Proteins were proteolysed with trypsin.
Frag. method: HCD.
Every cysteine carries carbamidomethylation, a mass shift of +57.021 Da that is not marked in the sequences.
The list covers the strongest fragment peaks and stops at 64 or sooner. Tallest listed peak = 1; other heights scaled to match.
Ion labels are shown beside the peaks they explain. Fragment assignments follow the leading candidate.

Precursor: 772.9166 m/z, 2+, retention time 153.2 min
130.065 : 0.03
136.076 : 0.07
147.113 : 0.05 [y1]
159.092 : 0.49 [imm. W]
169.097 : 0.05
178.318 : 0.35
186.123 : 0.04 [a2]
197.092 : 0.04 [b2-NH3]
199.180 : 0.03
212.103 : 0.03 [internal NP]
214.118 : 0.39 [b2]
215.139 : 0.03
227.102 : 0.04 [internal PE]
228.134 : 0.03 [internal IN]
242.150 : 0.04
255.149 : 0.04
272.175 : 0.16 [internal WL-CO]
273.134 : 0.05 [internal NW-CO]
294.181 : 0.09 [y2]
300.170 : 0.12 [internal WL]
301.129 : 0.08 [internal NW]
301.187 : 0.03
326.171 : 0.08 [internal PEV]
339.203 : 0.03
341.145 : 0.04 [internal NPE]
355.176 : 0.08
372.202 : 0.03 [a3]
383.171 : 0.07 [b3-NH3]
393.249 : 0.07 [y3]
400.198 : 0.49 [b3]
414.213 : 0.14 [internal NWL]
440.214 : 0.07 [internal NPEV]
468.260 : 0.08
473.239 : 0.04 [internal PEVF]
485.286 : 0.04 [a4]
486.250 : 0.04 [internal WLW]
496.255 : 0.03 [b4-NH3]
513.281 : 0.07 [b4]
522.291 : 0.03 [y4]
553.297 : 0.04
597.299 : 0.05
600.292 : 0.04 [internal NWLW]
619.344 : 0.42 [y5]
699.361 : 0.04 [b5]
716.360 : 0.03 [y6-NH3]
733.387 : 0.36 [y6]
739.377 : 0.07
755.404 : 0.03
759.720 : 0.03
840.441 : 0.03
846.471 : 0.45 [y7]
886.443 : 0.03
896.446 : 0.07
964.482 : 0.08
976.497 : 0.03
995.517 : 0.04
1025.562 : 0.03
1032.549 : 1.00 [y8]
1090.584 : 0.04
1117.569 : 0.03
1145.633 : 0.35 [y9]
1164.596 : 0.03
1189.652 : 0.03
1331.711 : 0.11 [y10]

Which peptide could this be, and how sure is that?
VNWLWINPEVFK
Confidence in the match: confident

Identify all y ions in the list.
y1, y2, y3, y4, y5, y6, y7, y8, y9 and y10.